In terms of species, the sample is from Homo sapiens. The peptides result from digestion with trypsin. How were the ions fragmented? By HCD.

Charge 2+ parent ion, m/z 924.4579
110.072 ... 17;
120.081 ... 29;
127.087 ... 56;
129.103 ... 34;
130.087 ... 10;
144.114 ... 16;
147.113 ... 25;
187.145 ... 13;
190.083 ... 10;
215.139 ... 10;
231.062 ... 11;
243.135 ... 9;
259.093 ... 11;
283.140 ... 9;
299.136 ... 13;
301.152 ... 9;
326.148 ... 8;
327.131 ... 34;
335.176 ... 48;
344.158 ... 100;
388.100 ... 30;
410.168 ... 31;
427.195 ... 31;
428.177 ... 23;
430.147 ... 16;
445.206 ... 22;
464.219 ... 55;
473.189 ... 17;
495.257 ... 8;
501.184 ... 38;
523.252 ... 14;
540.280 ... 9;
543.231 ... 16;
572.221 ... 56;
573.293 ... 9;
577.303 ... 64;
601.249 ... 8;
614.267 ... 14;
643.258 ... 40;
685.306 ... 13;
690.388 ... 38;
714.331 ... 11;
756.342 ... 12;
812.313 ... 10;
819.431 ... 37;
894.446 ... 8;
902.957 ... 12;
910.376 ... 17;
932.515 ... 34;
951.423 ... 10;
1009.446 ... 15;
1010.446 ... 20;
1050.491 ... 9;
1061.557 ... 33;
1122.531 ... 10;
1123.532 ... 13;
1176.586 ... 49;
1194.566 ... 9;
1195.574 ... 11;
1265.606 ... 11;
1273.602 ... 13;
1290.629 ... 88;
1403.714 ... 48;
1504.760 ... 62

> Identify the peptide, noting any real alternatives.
{"[Carbamyl]-DGKTLNDELEIIEGMK": "fairly high"}

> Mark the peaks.
y1-H2O = 129.103, y1-NH3 = 130.087, y1 = 147.113, internal-TL-CO = 187.145, internal-TL = 215.139, internal-EL = 243.135, b3-H2O = 326.148, b3-NH3 = 327.131, y3 = 335.176, b3 = 344.158, b4-H2O = 427.195, b4-NH3 = 428.177, b4 = 445.206, y4 = 464.219, b5-H2O = 540.280, y5 = 577.303, y6 = 690.388, y7 = 819.431, y8 = 932.515, y9 = 1061.557, y10 = 1176.586, y11-NH3 = 1273.602, y11 = 1290.629, y12 = 1403.714, y13 = 1504.760

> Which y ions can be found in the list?
y1, y3, y4, y5, y6, y7, y8, y9, y10, y11, y12 and y13.

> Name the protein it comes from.
60 kDa heat shock protein, mitochondrial (HSPD1, P10809), residues 203 to 218.